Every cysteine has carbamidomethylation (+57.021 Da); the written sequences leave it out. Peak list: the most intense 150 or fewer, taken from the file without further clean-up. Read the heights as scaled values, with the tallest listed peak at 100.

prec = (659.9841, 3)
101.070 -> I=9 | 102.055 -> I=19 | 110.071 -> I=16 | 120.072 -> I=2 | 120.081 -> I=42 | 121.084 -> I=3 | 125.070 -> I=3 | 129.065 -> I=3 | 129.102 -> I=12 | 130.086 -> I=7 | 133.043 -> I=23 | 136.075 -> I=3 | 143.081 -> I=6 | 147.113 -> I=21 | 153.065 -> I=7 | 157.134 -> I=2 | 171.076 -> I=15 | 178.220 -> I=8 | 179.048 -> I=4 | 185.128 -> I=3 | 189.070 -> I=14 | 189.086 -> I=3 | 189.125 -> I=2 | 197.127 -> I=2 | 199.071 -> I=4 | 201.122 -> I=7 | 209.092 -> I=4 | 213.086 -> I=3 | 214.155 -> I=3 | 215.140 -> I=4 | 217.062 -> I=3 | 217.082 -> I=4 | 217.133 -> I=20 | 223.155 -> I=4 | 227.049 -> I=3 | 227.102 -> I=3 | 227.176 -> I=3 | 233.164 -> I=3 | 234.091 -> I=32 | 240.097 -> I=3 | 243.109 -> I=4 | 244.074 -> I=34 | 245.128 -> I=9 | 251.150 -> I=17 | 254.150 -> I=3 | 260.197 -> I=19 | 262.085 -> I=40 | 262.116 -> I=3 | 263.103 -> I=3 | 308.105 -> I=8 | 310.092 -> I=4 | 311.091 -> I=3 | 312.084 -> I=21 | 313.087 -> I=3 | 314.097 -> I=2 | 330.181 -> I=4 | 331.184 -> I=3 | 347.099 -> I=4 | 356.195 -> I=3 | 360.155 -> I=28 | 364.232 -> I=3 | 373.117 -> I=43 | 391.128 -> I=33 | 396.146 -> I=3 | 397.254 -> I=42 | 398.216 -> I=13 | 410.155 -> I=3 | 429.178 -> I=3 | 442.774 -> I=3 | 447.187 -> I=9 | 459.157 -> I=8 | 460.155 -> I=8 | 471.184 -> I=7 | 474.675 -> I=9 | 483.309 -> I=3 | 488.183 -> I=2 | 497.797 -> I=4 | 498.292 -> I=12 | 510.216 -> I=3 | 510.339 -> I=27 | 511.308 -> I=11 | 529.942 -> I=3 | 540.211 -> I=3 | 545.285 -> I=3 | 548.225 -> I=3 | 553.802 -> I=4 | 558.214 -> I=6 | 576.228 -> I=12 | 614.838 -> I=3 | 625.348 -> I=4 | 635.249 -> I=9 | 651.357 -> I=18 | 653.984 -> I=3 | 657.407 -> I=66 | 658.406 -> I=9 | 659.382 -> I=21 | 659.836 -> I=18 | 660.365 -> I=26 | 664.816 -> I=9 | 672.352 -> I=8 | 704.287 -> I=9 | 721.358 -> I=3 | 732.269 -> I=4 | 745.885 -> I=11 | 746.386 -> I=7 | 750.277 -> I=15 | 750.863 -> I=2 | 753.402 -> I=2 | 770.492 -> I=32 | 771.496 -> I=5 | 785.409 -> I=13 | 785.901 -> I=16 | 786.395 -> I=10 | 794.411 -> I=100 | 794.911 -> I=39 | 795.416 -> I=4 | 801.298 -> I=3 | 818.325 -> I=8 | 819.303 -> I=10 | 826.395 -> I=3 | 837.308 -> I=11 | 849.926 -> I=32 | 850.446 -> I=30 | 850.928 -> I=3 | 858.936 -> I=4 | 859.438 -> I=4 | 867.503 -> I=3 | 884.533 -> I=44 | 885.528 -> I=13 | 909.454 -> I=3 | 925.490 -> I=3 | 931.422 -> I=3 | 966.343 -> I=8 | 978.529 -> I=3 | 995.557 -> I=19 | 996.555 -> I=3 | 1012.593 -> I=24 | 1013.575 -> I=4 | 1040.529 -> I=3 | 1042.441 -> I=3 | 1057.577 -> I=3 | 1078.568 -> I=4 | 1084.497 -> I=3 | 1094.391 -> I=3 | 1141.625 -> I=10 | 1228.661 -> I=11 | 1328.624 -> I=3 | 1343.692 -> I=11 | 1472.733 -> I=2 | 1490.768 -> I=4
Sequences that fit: {"CTEPFDSEQNLFLHIK": "near certain"}
Chemical formula: C88H132N22O28S
Calculated monoisotopic mass: 1976.9302 Da
Intensity explained: 74%
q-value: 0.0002
Annotated peaks: 794.41: y13++; 657.41: y5; 884.53: y7; 373.12: b3-H2O; 397.25: y3; 120.08: imm(F); 262.09: b2; 794.91: y13++ M+1; 244.07: b2-H2O; 391.13: b3; 849.93: y14-H2O++; 770.49: y6; 234.09: a2; 360.16: int. PFD; 510.34: y4; 1012.59: y8; 133.04: a1; 147.11: y1; 217.13: int. PF-CO; 102.06: imm(E); 260.20: y2; 995.56: y8-NH3; 251.15: int. LH; 785.90: y13-NH3++; 110.07: imm(H); 750.28: b6; 885.53: y7 M+1; 398.22: int. FLH; 785.41: y13-H2O++; 498.29: y8-NH3++; 129.10: y1-H2O; 576.23: int. PFDSE; 1343.69: y11; 1228.66: y10; 837.31: b7; 745.89: y12++; 511.31: int. LFLH; 819.30: b7-H2O; 1141.63: y9; 786.40: y13-NH3++ M+1; 447.19: int. PFDS; 635.25: b5; 245.13: int. PF; 101.07: imm(Q); 658.41: y5 M+1; 704.29: int. PFDSEQ; 672.35: y11++; 966.34: b8; 746.39: y12++ M+1; 130.09: y1-NH3; 771.50: y6 M+1; 858.94: y14++; 199.07: int. SE-H2O; 243.11: int. QN; 217.08: int. SE; 223.16: int. LH-CO; 795.42: y13++ M+2; 859.44: y14++ M+1; 732.27: b6-H2O; 1490.77: y12; 209.09: int. EP-H2O; 614.84: y10++; 867.50: y7-NH3; 364.23: int. LHI; 529.94: y13+++; 189.09: int. SE-CO; 909.45: y15++; 653.98: precursor-H2O+++; 121.08: imm(F) M+1; 996.56: y8-NH3 M+1; 442.77: y7++; 356.20: int. QNL; 227.10: int. EP; 263.10: int. FD; 488.18: b4

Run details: Sample details: run type: standard; material: synthetic tryptic peptide pool. Note that the data were acquired on Orbitrap Fusion ETD with HCD fragmentation. The peptides are synthetic standards.